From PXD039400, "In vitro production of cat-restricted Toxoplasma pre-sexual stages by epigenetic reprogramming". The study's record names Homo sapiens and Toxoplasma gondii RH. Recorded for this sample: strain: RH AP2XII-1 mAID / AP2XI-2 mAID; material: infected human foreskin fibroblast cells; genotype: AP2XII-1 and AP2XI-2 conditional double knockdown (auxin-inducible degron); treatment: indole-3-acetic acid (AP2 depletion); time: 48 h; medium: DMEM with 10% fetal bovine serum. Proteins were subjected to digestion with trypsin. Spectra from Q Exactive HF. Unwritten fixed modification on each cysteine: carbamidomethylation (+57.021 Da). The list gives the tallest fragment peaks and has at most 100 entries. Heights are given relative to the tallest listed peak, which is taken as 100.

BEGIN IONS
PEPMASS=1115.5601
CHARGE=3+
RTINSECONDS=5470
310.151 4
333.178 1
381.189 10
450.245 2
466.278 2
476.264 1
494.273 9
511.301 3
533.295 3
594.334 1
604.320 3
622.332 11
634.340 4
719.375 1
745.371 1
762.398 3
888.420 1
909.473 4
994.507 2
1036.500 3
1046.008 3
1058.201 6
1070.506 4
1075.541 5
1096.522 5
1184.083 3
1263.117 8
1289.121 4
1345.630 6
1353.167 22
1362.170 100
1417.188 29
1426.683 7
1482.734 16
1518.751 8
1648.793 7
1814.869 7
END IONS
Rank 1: ATHALQPTGTGSVAFTRPGQGSNAQFQTSLADK
Match probability: 90%
Calculated mass: 3343.6545 Da | Precursor mass error: +1.2 ppm | Intensity explained: 82% | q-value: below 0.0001 | Protein: Putative transmembrane protein (BN1205_094440, B9PJQ2) | Position in protein: 92-124 | Organism: Toxoplasma gondii | Measured neutral mass: 3343.658 Da
Peak identities:
- y27^2, 1362.170
- y28-H2O^2, 1417.188
- y27-H2O^2, 1353.167
- y29^2, 1482.734
- b6, 622.332
- b4, 381.189
- b5, 494.273
- y25^2, 1263.117
- y16, 1648.793
- y31^3, 1058.201
- y8, 909.473
- b3, 310.151
- y6, 634.340
- y23^2, 1184.083
- y5, 533.295
- y7, 762.398
- b6-H2O, 604.320
- internal-HALQ, 450.245
- a5, 466.278
- y7-NH3, 745.371
- b7, 719.375
- y3, 333.178
- a6, 594.334
- b5-H2O, 476.264